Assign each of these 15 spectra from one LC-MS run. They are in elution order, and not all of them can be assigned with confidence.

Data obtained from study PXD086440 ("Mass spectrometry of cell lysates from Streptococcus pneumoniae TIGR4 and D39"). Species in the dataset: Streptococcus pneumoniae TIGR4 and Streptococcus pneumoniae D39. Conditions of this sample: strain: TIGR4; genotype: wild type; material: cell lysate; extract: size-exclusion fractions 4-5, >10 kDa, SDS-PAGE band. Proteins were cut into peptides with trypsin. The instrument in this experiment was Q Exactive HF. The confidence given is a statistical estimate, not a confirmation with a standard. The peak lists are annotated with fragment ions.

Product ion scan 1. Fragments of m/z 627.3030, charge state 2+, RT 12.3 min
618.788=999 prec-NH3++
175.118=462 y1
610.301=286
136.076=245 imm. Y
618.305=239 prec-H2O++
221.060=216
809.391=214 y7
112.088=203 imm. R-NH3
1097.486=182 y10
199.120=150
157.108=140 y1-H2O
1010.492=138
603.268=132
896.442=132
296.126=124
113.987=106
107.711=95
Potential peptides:
- RSNSGTAYNQR [90%]
Modified residues: none
Calculated mass: 1252.5909 Da
Bonds covered: 3 of 10
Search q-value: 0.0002
Protein: DNA-directed RNA polymerase subunit beta (rpoB, Q04IK6)
Residues: 713-723

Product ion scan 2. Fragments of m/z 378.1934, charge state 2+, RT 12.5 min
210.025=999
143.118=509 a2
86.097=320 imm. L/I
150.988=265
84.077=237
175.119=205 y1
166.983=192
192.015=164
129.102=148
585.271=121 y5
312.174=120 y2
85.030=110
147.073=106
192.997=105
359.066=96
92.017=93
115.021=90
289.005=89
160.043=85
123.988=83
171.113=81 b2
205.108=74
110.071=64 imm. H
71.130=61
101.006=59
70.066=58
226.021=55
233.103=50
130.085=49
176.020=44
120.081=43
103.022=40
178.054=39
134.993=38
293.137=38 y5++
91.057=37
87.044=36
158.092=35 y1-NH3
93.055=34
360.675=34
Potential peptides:
- GLGSEHR [85%]
Modified residues: none
Calculated mass: 754.3722 Da
Bonds covered: 3 of 6
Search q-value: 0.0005
Protein: Anaerobic ribonucleoside-triphosphate reductase (nrdD, A0A0H2ZR20)
Residues: 332-338

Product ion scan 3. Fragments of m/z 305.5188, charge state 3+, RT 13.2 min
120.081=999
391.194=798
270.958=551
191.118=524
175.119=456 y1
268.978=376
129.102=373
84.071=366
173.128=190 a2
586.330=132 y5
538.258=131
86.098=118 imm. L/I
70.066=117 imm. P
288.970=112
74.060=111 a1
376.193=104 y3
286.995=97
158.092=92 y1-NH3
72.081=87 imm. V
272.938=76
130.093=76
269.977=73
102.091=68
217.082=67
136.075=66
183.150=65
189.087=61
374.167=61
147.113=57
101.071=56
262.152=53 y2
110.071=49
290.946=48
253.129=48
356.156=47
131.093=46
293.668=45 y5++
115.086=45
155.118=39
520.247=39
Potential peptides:
- TVKPINSR [98%]
Modified residues: none
Calculated mass: 913.5345 Da
Bonds covered: 4 of 7
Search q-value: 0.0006
Protein: Probable cation-transporting ATPase exp7 (exp7, P35597)
Residues: 197-204

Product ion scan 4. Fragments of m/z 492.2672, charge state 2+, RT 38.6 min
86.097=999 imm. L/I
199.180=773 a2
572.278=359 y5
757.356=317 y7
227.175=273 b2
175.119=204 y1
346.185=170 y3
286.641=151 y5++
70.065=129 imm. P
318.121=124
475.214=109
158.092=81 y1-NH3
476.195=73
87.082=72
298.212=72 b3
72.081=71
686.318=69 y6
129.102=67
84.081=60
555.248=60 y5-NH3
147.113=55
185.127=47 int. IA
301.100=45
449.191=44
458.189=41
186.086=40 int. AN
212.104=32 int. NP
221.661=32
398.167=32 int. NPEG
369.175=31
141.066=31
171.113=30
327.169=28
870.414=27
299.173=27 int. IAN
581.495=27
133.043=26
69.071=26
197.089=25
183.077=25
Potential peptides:
- IIANPEGNR [99%]
Modified residues: none
Calculated mass: 982.5196 Da
Bonds covered: 5 of 8
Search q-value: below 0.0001
Protein: Chaperone protein DnaK (dnaK, Q04LY0)
Residues: 26-34

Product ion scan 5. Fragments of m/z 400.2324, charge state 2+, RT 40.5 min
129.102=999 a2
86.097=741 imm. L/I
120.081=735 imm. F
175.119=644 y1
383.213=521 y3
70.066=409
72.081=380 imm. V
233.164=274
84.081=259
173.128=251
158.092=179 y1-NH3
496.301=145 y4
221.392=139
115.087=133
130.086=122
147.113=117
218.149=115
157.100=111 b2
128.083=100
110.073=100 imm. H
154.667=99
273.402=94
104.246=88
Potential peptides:
- GVFIAHR [90%]
Modified residues: none
Calculated mass: 798.4501 Da
Bonds covered: 4 of 6
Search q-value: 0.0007
Protein: Bifunctional protein PyrR (pyrR, Q04K45)
Residues: 42-48

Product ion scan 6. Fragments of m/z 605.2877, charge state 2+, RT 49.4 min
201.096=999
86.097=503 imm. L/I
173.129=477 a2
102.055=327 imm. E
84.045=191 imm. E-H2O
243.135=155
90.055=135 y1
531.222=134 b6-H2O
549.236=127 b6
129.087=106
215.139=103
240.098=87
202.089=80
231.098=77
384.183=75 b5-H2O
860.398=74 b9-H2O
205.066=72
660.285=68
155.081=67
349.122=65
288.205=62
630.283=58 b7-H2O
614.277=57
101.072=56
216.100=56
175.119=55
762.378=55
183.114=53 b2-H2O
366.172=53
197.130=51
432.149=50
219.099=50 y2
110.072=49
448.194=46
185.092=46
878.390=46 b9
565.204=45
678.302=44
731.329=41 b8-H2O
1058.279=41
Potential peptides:
- TVGSGM[+15.9949]VTEIEA [90%]
Modified residues: oxidation on M6
Calculated mass: 1208.5595 Da
Bonds covered: 4 of 11
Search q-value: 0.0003
Protein: Elongation factor Tu (tuf, Q04N79)
Residues: 387-398

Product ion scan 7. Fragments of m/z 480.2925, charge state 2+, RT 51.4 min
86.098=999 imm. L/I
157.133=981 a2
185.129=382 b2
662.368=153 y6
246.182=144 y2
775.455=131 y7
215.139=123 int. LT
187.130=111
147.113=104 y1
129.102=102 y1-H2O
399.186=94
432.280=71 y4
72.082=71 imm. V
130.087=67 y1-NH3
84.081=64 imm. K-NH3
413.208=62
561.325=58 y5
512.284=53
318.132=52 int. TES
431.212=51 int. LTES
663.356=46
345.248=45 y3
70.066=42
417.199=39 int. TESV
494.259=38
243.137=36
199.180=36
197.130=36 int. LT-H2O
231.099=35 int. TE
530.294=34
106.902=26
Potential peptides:
- ALLTESVVK [99%]
Modified residues: none
Calculated mass: 958.5699 Da
Bonds covered: 7 of 8
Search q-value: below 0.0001
Protein: Zinc metalloprotease ZmpB (zmpB, Q9L7Q2)
Residues: 953-961

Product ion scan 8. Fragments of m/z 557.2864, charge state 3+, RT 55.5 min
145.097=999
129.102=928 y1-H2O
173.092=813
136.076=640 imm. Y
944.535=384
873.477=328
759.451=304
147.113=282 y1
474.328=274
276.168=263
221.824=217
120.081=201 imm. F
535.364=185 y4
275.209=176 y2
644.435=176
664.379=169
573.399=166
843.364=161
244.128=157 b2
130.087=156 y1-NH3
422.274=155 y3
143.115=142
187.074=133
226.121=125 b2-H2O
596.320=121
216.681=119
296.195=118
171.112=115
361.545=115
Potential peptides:
- KDAVGEENYEIFKK [90%]
Modified residues: none
Calculated mass: 1668.8359 Da
Bonds covered: 5 of 13
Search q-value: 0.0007
Protein: Lysine--tRNA ligase (lysS, Q04LI2)
Residues: 96-109

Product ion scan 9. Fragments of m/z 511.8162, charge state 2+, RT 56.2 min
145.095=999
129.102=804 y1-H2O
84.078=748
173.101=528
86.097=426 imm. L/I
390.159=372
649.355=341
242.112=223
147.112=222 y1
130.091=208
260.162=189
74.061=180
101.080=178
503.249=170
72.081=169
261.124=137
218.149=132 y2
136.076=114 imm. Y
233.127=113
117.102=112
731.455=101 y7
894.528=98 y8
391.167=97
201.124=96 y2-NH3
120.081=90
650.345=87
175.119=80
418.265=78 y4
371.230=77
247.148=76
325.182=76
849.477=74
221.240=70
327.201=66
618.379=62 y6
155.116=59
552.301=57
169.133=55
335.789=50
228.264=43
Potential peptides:
- KYLSLSLAK [99%]
Modified residues: none
Calculated mass: 1021.6172 Da
Bonds covered: 6 of 8
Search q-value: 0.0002
Protein: Phosphoenolpyruvate carboxylase (ppc, Q04KL8)
Residues: 532-540

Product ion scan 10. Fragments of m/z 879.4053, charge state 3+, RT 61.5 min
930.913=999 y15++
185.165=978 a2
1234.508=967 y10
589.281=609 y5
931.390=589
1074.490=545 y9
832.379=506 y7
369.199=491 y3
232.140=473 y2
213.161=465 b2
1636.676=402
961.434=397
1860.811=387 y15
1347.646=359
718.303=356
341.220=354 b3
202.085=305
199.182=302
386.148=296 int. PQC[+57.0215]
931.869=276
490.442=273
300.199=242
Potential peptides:
- LVQASNYPQC[+57.0215]QLC[+57.0215]LENEGYHGR [90%]
Modified residues: carbamidomethylation on C10 and carbamidomethylation on C13
Calculated mass: 2635.1908 Da
Bonds covered: 9 of 21
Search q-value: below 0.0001
Protein: Galactose-1-phosphate uridylyltransferase 2 (galT2, Q97NZ7)
Residues: 159-180

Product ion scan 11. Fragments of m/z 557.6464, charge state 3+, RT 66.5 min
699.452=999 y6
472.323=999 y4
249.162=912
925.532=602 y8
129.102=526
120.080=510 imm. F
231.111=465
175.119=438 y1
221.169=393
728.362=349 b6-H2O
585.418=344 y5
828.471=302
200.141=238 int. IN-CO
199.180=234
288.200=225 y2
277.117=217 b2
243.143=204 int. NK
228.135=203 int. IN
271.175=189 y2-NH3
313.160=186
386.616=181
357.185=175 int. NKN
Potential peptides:
- EFINKNPENIAILR [99%]
Modified residues: none
Calculated mass: 1669.9152 Da
Bonds covered: 7 of 13
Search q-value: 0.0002
Protein: Phosphoenolpyruvate carboxylase (ppc, Q04KL8)
Residues: 758-771

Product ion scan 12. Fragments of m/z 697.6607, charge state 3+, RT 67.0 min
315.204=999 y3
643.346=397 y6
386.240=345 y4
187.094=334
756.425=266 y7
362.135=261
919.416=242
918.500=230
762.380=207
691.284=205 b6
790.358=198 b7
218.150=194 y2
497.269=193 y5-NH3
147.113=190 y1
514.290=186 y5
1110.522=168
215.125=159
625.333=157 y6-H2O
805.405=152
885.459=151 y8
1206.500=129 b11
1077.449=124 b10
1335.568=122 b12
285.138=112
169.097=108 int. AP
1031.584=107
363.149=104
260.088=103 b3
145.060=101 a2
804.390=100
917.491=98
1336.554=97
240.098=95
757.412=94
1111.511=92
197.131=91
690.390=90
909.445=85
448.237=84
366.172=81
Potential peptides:
- DGSFFHVETGEELEQAPAK [99%]
Modified residues: none
Calculated mass: 2089.9593 Da
Bonds covered: 12 of 18
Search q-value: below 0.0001
Protein: Leucine--tRNA ligase (leuS, Q97SS0)
Residues: 592-610

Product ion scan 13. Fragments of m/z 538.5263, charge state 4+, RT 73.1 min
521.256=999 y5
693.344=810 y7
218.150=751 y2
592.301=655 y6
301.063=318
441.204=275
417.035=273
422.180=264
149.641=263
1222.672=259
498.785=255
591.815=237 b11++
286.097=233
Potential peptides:
- KVEKPDDLVSAFETASSEAK [90%]
Modified residues: none
Calculated mass: 2150.0743 Da
Bonds covered: 5 of 19
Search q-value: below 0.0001
Protein: Biotin carboxylase (accC, A0A0H2ZNI3)
Residues: 170-189

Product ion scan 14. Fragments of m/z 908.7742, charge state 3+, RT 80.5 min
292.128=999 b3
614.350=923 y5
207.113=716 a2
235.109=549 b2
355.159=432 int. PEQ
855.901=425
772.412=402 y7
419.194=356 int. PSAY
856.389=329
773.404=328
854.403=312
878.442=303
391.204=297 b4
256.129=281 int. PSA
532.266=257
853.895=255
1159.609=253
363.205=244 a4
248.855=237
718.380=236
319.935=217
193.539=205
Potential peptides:
- AYGVPSAYIWEINTEEEGTPEQIK [60%]

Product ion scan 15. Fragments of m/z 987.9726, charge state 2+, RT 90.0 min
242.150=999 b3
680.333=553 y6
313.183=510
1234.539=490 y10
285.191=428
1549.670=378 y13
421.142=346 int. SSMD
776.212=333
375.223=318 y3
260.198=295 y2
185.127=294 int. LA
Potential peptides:
- AGILATDVYDFESSMDIK [90%]
Modified residues: none
Calculated mass: 1973.9292 Da
Bonds covered: 6 of 17
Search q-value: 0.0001
Protein: Aminopeptidase (pepC, A0A0H2ZR44)
Residues: 328-345